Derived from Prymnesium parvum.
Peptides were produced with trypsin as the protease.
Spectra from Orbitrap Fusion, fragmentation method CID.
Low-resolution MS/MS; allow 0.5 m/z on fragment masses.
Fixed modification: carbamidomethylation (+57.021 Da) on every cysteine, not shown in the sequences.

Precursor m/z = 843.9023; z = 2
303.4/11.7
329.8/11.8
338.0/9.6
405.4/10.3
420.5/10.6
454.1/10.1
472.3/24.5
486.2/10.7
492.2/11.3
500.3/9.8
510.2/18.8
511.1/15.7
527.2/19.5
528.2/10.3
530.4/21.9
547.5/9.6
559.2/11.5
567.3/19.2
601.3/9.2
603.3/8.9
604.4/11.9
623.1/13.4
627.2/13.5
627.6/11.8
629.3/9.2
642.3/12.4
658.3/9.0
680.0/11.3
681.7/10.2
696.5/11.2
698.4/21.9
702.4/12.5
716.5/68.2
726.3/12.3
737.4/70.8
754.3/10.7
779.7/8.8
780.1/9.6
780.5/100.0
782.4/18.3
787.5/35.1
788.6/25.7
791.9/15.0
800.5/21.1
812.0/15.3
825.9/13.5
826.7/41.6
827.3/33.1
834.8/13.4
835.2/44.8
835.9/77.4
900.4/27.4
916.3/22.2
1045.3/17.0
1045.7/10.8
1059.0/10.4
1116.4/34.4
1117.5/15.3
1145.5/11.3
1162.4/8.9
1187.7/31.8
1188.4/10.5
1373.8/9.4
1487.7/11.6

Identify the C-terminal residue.
The residue is arginine (R).

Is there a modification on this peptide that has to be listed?
None.

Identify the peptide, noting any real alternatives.
KANGEAAEEGEANQLR [almost certain, 99%]

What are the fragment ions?
530.4 -> y4+; 601.3 -> y5+; 787.5 -> y7+; 916.3 -> y8+; 1045.7 -> y9+; 1116.4 -> y10+; 1187.7 -> y11+; 1373.8 -> y13+; 1487.7 -> y14+; 780.1 -> y15++; 500.3 -> b5+; 642.3 -> b7+; 900.4 -> b9+; 472.3 -> a5+; 835.2 -> precursor-H2O++; 1117.5 -> y10+ isotope

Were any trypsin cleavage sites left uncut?
After K1; 1 in total.

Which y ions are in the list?
y4, y5, y7, y8, y9, y10, y11, y13, y14 and y15.

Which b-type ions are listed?
b5, b7 and b9.

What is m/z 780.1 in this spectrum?
At m/z 780.1: y15++, corresponding to the last 15 residues (ANGEAAEEGEANQLR), charge 2+.